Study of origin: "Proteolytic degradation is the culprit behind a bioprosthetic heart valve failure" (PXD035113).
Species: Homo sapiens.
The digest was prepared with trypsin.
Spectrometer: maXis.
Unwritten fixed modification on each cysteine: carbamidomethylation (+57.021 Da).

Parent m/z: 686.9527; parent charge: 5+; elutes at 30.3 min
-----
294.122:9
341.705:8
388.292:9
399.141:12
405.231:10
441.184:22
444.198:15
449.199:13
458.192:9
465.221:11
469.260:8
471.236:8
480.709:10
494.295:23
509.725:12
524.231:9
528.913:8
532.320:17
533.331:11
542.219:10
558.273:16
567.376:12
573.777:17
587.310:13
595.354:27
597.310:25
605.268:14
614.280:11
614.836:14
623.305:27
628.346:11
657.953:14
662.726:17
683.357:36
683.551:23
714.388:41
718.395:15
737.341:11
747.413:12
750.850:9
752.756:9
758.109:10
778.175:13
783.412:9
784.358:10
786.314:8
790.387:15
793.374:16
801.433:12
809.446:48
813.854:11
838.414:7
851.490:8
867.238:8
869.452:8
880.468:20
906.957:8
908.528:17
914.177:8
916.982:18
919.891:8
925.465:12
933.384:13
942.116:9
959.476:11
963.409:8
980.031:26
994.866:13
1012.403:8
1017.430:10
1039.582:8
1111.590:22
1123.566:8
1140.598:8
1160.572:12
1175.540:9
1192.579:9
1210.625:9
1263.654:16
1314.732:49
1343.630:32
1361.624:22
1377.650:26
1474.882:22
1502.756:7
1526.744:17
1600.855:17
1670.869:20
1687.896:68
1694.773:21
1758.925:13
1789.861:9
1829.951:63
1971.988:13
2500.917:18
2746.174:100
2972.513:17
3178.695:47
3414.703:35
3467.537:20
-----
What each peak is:
y4+ 532.320
y6+ +GE 718.395
y8++ +LR 494.295
y11+ +NNV 1314.732
y14+ +GTQ 1600.855
y15+ +S 1687.896
y16+ +A 1758.925
y17+ +A 1829.951
y21+++ 752.756
y27+ 2972.513
b8+ 933.384
b13++ 737.341
b15+++ +KA 558.273
y15-NH3+ 1670.869
y17-NH3++ 906.957
b4-H2O+ 441.184
b8-H2O++ 458.192
parent-H2O^5 683.357
parent-NH3^5 683.551
Call: FSSHGCKELENALKAASGTQNNVLRGEPFIR
Match confidence: 90%
Also possible: nothing close
PTMs: only the fixed ones
Theoretical neutral mass: 3429.7212 Da
Protein: Complement component C7 (C7, P10643)
Position in protein: 348-378
Species: Homo sapiens
Observed mass: 3429.727 Da